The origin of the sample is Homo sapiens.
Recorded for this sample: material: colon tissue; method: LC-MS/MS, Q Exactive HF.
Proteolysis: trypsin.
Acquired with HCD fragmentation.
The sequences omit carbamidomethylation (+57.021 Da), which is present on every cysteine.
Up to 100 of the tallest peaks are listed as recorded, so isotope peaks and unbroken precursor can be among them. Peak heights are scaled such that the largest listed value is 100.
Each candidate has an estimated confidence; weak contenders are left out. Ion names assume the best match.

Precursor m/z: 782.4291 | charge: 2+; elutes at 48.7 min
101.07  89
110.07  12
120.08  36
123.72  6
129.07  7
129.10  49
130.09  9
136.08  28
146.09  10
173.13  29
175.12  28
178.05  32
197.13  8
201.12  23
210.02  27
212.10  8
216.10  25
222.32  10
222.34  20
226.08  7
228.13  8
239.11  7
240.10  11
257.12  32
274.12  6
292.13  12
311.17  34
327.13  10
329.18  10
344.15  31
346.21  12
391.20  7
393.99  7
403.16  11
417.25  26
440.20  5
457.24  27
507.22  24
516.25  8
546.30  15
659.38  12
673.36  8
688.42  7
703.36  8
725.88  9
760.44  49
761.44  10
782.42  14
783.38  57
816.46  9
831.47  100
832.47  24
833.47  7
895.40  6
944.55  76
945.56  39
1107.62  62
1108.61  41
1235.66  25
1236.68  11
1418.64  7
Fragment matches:
m/z 101.07: Imm-Q
m/z 129.10: y1-H2O
m/z 130.09: y1-NH3
m/z 136.08: Imm-Y
m/z 173.13: a2
m/z 201.12: b2
m/z 216.10: internal SQ
m/z 257.12: internal QQ
m/z 292.13: internal QY
m/z 311.17: b3-H2O
m/z 329.18: b3
m/z 344.15: internal SQQ
m/z 417.25: y3
m/z 457.24: b4
m/z 507.22: internal SQQY
m/z 546.30: y4
m/z 659.38: y5
m/z 673.36: y11-H2O^2
m/z 725.88: y12^2
m/z 760.44: y6
m/z 761.44: y6 M+1
m/z 831.47: y7
m/z 832.47: y7 M+1
m/z 833.47: y7 M+2
m/z 944.55: y8
m/z 945.56: y8 M+1
m/z 1107.62: y9
m/z 1108.61: y9 M+1
m/z 1235.66: y10
Possible sequences: {"ISQQYLATLENRK": "confident"}
Mods: none | Elemental formula: C68H114N20O22 | Intensity explained: 69% | Backbone bonds with an ion: 10 of 12 | Source protein: Gasdermin-B (GSDMB, Q8TAX9) | Species: Homo sapiens | Measured neutral mass: 1562.844 Da | Order not shown by the fragments: N11-K13